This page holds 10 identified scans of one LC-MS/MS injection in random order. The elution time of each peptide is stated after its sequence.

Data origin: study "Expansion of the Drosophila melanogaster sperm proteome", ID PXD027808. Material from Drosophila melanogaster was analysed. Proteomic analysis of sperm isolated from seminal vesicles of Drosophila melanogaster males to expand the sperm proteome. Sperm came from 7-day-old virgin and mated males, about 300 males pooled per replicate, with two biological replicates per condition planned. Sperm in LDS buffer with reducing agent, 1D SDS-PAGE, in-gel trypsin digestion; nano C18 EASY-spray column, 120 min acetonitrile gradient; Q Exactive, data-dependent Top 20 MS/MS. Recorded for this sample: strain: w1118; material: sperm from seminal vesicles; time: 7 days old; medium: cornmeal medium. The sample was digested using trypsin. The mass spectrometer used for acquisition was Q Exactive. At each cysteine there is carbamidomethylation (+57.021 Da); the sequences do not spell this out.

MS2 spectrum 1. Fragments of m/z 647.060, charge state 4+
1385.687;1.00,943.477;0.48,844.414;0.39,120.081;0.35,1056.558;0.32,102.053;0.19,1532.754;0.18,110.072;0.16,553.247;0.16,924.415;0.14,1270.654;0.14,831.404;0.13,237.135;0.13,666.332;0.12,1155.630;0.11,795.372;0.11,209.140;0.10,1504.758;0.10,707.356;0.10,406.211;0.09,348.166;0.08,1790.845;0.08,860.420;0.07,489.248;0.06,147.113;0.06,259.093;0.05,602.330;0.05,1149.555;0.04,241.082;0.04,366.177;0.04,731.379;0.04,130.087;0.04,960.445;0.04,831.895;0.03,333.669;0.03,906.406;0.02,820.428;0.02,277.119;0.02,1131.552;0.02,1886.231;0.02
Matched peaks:
ion	m/z
y(1)+ +K	147.113
y(3)+ +CV	406.211
y(4)+ +M[+15.9949]	553.247
y(5)+ +I	666.332
y(5)++	333.669
y(6)+ +E	795.372
y(7)+ +E	924.415
b(2)+ +HV	237.135
b(3)+ +E	366.177
b(6)+ +PLM	707.356
b(7)+ +H	844.414
b(8)+ +V	943.477
b(9)+ +I	1056.558
b(10)+ +V	1155.630
b(11)+ +D	1270.654
b(12)+ +D	1385.687
b(13)+ +F	1532.754
b(14)++ +E	831.404
b(15)+ +E	1790.845
b(16)++ +E	960.445
y(1)-NH3+	130.087
y(4)-CH4SO+	489.248
y(5)-CH4SO+	602.330
y(6)-CH4SO+	731.379
y(7)-CH4SO+	860.420
y(7)-H2O+	906.406
b(3)-H2O+	348.166
a(2)+	209.140
a(13)+	1504.758
internal EE-H2O	241.082
internal EE	259.093
internal FE	277.119
imm H	110.072
imm F	120.081
Possible identities:
1) HVEPLMHVIVDDFEEEIM[+15.9949]CVK, 99%
tR = 96.2 min

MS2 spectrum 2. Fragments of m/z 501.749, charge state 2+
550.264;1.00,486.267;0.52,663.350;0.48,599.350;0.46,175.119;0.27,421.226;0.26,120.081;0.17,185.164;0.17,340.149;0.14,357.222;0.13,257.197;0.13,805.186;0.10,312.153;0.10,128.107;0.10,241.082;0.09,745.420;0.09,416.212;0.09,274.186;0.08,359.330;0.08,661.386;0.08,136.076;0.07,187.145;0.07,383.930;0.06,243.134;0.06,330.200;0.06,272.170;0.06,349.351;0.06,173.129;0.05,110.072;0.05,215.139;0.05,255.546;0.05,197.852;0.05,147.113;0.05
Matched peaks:
ion	m/z
y(1)+ +R	175.119
y(2)+ +V	274.186
y(3)+ +M[+15.9949]	421.226
y(4)+ +E	550.264
y(5)+ +L	663.350
b(2)+ +[-17.0265]-QE	241.082
b(3)+ +V	340.149
y(3)-CH4SO+	357.222
y(4)-CH4SO+	486.267
y(5)-CH4SO+	599.350
a(3)+	312.153
internal LE-CO	215.139
internal LE	243.134
Possible identities:
1) [-17.0265]-QEVLEM[+15.9949]VR, 99%
tR = 60.7 min

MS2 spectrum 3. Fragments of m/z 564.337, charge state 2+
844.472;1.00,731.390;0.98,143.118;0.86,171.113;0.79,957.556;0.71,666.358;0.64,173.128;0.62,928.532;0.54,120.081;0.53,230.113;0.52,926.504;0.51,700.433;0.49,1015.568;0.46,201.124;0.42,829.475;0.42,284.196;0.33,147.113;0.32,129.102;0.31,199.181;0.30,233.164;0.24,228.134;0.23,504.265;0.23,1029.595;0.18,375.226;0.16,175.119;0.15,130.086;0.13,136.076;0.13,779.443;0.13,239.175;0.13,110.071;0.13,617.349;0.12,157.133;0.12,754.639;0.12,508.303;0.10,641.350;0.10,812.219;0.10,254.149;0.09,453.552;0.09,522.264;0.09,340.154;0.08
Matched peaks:
ion	m/z
y(1)+ +K	147.113
y(3)+ +LD	375.226
y(4)+ +E	504.265
y(5)+ +I	617.349
y(6)+ +N	731.390
y(7)+ +L	844.472
y(8)+ +L	957.556
b(2)+ +VA	171.113
b(3)+ +L	284.196
y(1)-H2O+	129.102
y(1)-NH3+	130.086
a(2)+	143.118
internal LN	228.134
Possible identities:
1) VALLNIELDK, 99%
tR = 71.7 min

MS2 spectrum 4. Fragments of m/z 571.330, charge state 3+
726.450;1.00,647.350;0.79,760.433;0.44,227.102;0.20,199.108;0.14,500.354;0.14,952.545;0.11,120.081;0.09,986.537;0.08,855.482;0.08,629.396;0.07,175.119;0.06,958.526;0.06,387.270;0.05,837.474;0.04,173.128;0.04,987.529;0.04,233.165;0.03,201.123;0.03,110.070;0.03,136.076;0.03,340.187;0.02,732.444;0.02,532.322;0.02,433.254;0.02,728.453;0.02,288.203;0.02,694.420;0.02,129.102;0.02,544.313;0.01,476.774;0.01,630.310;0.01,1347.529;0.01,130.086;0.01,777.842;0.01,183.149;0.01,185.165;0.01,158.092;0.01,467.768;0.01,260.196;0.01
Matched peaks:
ion	m/z
y(1)+ +R	175.119
y(2)+ +L	288.203
y(3)+ +V	387.270
y(4)+ +I	500.354
y(5)+ +E	629.396
y(6)+ +P	726.450
y(7)+ +E	855.482
y(8)+ +P	952.545
y(8)++	476.774
b(3)+ +RLY	433.254
b(4)+ +V	532.322
b(5)+ +D	647.350
b(6)+ +L	760.433
b(8)+ +PE	986.537
y(1)-NH3+	158.092
y(7)-H2O+	837.474
y(8)-H2O++	467.768
internal PE-CO	199.108
internal PE	227.102
internal LPE	340.187
imm Y	136.076
Possible identities:
1) RLYVDLPEPEIVLR, 99%
tR = 77.4 min

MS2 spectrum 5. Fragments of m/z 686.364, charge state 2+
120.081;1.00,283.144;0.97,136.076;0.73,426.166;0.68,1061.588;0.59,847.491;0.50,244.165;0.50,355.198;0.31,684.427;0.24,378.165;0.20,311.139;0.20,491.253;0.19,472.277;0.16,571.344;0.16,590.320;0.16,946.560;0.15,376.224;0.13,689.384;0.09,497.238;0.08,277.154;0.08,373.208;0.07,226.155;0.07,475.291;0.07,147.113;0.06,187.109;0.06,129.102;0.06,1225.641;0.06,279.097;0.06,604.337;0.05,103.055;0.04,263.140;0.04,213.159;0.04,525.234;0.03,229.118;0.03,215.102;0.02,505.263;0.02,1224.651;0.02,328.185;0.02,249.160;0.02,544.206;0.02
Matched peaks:
ion	m/z
y(1)+ +K	147.113
y(2)+ +P	244.165
y(3)+ +E	373.208
y(4)+ +V	472.277
y(5)+ +V	571.344
y(6)+ +L	684.427
y(7)+ +Y	847.491
y(8)+ +V	946.560
y(9)+ +D	1061.588
y(10)+ +Y	1224.651
b(2)+ +FY	311.139
b(3)+ +D	426.166
b(4)+ +V	525.234
y(1)-H2O+	129.102
y(2)-H2O+	226.155
y(3)-H2O+	355.198
a(2)+	283.144
a(4)+	497.238
internal DV-CO	187.109
internal LV	213.159
internal DV	215.102
internal VE	229.118
internal YL-CO	249.160
internal VY	263.140
internal YL	277.154
internal YD	279.097
internal VVE	328.185
internal VYL	376.224
internal YDV	378.165
internal VYLV	475.291
internal DVYL	491.253
imm F	120.081
imm Y	136.076
Possible identities:
1) FYDVYLVVEPK, 99%
tR = 75.5 min

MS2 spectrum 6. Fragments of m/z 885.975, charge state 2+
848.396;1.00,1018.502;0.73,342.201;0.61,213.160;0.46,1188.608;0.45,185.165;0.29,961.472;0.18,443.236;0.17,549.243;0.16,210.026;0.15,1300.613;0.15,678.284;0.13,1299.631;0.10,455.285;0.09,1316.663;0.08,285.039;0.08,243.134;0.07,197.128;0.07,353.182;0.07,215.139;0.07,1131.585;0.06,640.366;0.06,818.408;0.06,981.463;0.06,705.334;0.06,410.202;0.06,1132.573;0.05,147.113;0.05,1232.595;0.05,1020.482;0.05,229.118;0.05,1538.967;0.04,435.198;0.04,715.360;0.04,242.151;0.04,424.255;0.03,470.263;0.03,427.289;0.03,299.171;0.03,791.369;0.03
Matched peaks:
ion	m/z
y(1)+ +K	147.113
y(3)+ +CQ	435.198
y(4)+ +N	549.243
y(5)+ +E	678.284
y(6)+ +L	791.369
y(7)+ +G	848.396
y(8)+ +I	961.472
y(9)+ +G	1018.502
y(10)+ +L	1131.585
y(11)+ +G	1188.608
y(12)+ +Q	1316.663
b(2)+ +LV	213.160
b(3)+ +E	342.201
b(4)+ +I	455.285
b(6)+ +QG	640.366
y(12)-NH3+	1299.631
a(2)+	185.165
a(4)+	427.289
internal EI-CO	215.139
internal VE	229.118
internal IQ	242.151
internal EI	243.134
internal IQG	299.171
internal VEIQ	470.263
Possible identities:
1) LVEIQGLGIGLENCQK, 99%
tR = 73.4 min

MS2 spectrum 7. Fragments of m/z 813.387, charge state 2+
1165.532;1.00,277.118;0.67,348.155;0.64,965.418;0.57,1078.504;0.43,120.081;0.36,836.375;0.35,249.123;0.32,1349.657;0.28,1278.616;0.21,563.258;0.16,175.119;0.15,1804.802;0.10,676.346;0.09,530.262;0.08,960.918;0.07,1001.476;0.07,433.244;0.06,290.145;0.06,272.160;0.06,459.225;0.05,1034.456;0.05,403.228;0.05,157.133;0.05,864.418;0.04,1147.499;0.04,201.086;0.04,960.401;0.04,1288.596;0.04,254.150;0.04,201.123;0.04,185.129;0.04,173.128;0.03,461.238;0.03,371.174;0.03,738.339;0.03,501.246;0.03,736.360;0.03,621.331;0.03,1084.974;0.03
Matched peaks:
ion	m/z
y(1)+ +R	175.119
y(2)+ +D	290.145
y(3)+ +L	403.228
y(4)+ +C	563.258
y(5)+ +L	676.346
y(6)+ +C	836.375
y(7)+ +E	965.418
y(8)+ +L	1078.504
y(9)+ +S	1165.532
y(10)+ +L	1278.616
y(11)+ +A	1349.657
b(2)+ +FE	277.118
b(3)+ +A	348.155
b(4)+ +L	461.238
b(5)-H2O+	530.262
a(2)+	249.123
a(4)+	433.244
internal AL-CO	157.133
internal LS-CO	173.128
internal AL	185.129
internal EA	201.086
internal LS	201.123
internal ALS-H2O	254.150
internal ALS	272.160
imm F	120.081
Possible identities:
1) FEALSLECLCLDR, 99%
tR = 80.8 min

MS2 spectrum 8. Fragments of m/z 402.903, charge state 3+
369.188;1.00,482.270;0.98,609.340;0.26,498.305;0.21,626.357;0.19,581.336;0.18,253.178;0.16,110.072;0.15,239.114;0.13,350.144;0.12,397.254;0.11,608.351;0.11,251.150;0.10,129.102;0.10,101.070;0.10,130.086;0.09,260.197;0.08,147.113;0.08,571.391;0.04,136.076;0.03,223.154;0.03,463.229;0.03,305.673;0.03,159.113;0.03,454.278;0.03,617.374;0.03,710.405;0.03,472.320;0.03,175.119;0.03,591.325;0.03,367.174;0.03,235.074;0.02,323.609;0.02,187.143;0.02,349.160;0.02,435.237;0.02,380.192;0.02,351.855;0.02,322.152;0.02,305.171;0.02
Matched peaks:
ion	m/z
y(1)+ +K	147.113
y(2)+ +L	260.197
y(3)+ +H	397.254
y(4)+ +T	498.305
y(5)+ +Q	626.357
b(3)+ +RPD	369.188
b(4)+ +L	482.270
b(5)+ +V	581.336
y(1)-H2O+	129.102
y(1)-NH3+	130.086
y(5)-H2O+	608.351
y(5)-NH3+	609.340
y(5)-NH3++	305.171
a(4)+	454.278
internal HL-CO	223.154
internal TH	239.114
internal HL	251.150
internal QTH-H2O	349.160
internal QTH	367.174
imm Q	101.070
imm H	110.072
Possible identities:
1) RPDLVQTHLK, 99%
tR = 47.6 min

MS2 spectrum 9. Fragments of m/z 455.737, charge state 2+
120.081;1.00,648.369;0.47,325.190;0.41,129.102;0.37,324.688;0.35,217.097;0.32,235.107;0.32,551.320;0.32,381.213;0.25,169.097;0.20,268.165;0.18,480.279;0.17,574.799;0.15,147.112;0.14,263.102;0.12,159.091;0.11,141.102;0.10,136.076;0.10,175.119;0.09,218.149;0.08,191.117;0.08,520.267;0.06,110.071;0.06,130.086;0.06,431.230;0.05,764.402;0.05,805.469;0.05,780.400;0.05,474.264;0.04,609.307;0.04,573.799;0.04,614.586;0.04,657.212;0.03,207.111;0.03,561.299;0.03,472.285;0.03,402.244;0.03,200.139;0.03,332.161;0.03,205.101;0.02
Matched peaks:
ion	m/z
y(1)+ +K	147.112
y(2)+ +A	218.149
y(3)+ +Y	381.213
y(4)+ +V	480.279
y(5)+ +A	551.320
y(6)+ +P	648.369
y(6)++	324.688
b(2)+ +FD	263.102
y(1)-H2O+	129.102
y(1)-NH3+	130.086
y(2)-H2O+	200.139
a(2)+	235.107
a(3)+	332.161
internal PA-CO	141.102
internal PA	169.097
internal PAV	268.165
internal PAVY	431.230
imm F	120.081
imm Y	136.076
Possible identities:
1) FDPAVYAK, 99%
tR = 50.4 min

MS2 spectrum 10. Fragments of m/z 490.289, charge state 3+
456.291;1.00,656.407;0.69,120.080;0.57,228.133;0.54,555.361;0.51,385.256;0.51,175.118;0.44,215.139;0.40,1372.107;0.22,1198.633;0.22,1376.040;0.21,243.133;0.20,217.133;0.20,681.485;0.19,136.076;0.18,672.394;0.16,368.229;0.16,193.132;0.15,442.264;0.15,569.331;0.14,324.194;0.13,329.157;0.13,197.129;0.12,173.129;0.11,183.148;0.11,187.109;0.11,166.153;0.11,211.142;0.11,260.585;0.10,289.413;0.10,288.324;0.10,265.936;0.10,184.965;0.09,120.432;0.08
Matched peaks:
ion	m/z
y(1)+ +R	175.118
y(3)+ +PL	385.256
y(3)++	193.132
y(4)+ +A	456.291
y(5)+ +V	555.361
y(6)+ +T	656.407
b(2)+ +EL	243.133
b(5)+ +VQV	569.331
y(3)-NH3+	368.229
b(3)-H2O+	324.194
a(2)+	215.139
internal PL-CO	183.148
internal VP	197.129
internal PL	211.142
internal VQ	228.133
imm F	120.080
Possible identities:
1) ELVQVPFTVAPLR, 99%
tR = 79.9 min